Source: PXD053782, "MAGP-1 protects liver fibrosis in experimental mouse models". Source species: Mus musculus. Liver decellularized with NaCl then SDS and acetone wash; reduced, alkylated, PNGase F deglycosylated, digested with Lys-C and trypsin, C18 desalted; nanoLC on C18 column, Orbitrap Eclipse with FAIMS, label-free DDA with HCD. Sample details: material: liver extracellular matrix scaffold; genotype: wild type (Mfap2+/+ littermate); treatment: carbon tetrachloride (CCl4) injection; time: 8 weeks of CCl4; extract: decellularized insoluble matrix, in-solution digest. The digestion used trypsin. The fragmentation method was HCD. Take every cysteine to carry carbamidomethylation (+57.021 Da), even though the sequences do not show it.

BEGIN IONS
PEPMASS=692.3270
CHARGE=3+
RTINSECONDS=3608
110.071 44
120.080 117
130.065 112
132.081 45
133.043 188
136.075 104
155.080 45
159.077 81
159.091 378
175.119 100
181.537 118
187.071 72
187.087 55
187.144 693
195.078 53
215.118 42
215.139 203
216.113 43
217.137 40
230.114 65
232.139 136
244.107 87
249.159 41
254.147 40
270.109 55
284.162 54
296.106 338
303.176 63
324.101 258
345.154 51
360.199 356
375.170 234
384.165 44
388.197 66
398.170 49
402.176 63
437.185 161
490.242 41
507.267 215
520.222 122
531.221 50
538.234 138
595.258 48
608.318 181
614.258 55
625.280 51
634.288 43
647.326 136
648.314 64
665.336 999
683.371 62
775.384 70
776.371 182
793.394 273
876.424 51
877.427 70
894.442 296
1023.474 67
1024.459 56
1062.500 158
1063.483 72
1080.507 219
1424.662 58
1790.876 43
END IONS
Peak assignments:
- y1 +R, 175.12
- y2 +G, 232.14
- y3 +A, 303.18
- y4 +G, 360.20
- y5 +F, 507.27
- y6 +T, 608.32
- y7 +G, 665.34
- y8 +Q, 793.39
- y9 +T, 894.44
- y11 +GE, 1080.51
- y14 +TGW, 1424.66
- b2 +TI, 215.14
- b3 +C, 375.17
- b4 +Y, 538.23
- y5-NH3, 490.24
- y7-H2O, 647.33
- y7-NH3, 648.31
- y8-H2O, 775.38
- y8-NH3, 776.37
- y8-H2O++, 388.20
- y9-H2O, 876.42
- y11-H2O, 1062.50
- y11-NH3, 1063.48
- y12-NH3++, 625.28
- b4-H2O, 520.22
- a2, 187.14
- int TG, 159.08
- int GE, 187.07
- int GW-CO, 216.11
- int TQ, 230.11
- int GW, 244.11
- int CY-CO, 296.11
- int CY, 324.10
- int TGW, 345.15
- int TGWG, 402.18
- int ICY, 437.19
- imm. F, 120.08
- imm. C(cam), 133.04
- imm. Y, 136.08
- imm. W, 159.09
Sequence: TICYITGWGETQGTFGAGR
Match confidence: confident
Calculated monoisotopic mass: 2073.9578 Da
Error: +0.6 ppm
Share of listed intensity explained: 84%
Backbone bonds with an ion: 14 of 18
Species: Mus musculus
Observed mass: 2073.959 Da